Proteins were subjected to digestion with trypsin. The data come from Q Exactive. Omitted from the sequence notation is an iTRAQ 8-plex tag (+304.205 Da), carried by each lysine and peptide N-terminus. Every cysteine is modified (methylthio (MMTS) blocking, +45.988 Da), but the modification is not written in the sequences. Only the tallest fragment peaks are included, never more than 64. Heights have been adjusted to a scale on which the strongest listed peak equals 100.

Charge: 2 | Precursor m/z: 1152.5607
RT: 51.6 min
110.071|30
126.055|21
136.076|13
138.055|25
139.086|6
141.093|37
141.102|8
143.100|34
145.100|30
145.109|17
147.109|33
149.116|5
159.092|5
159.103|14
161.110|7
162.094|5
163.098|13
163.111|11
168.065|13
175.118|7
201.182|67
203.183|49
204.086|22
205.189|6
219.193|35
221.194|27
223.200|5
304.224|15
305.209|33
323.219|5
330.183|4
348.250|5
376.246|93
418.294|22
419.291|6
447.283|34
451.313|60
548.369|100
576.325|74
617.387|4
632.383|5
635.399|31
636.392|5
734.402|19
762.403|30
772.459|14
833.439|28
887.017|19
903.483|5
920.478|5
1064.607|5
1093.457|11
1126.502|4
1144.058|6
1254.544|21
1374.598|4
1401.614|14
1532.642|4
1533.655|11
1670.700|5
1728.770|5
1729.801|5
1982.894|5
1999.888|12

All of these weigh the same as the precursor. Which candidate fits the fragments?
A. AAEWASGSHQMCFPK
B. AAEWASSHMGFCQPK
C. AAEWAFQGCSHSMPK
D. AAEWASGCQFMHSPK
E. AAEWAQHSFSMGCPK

D, that is, AAEWASGCQFMHSPK. Compare the matched b and y ions: 9 for A, 9 for B, 9 for C, 15 for D and 8 for E.

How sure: 0.99
What each peak is: 451.313 (y1) | 548.369 (y2) | 635.399 (y3) | 772.459 (y4) | 903.483 (y5) | 1728.770 (y12) | 376.246 (b1) | 447.283 (b2) | 576.325 (b3) | 762.403 (b4) | 833.439 (b5) | 920.478 (b6) | 1126.502 (b8) | 1254.544 (b9) | 1401.614 (b10) | 1532.642 (b11) | 617.387 (y3-H2O) | 348.250 (a1) | 419.291 (a2) | 1144.058 (precursor-NH3^2) | 110.071 (Imm-H) | 159.092 (Imm-W) | 305.209 (tag ion)